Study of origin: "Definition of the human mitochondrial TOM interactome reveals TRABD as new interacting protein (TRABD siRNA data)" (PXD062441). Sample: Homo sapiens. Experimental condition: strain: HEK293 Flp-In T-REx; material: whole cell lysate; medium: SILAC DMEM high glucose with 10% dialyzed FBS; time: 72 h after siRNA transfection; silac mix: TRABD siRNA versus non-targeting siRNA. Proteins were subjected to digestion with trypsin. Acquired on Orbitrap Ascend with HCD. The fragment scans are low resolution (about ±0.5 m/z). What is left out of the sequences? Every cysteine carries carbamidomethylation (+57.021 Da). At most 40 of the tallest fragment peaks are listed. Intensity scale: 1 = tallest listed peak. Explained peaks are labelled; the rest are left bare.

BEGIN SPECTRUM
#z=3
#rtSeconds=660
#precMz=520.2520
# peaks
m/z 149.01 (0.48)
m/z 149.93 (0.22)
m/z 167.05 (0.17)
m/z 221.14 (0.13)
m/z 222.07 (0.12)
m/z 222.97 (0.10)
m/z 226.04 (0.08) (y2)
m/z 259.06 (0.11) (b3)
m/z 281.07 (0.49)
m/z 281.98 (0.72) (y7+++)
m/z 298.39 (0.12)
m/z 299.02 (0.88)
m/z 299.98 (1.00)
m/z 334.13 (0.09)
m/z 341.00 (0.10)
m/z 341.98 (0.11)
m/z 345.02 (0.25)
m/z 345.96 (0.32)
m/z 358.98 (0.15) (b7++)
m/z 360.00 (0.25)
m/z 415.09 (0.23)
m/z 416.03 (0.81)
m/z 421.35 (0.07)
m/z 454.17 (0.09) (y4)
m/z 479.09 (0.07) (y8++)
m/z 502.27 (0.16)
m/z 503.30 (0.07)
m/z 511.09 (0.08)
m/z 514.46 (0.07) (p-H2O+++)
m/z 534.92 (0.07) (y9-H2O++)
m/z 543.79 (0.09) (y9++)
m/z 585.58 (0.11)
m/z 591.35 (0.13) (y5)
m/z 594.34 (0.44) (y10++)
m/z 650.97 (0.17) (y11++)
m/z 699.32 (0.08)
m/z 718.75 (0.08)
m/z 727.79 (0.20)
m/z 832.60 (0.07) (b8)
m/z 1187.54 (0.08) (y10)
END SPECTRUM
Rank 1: SGNLTEDDK[Label:13C(6)15N(2)]HNNAK[Label:13C(6)15N(2)] [99%]
Formula: C49[13C]12H99N17[15N]4O26
Precursor mass error: -0.8 ppm
Cleavages seen: 9 of 13
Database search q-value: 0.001
Protein's organism: Homo sapiens
Observed mass: 1557.734 Da
Residues the ladder does not order: S1-N3, A13-K14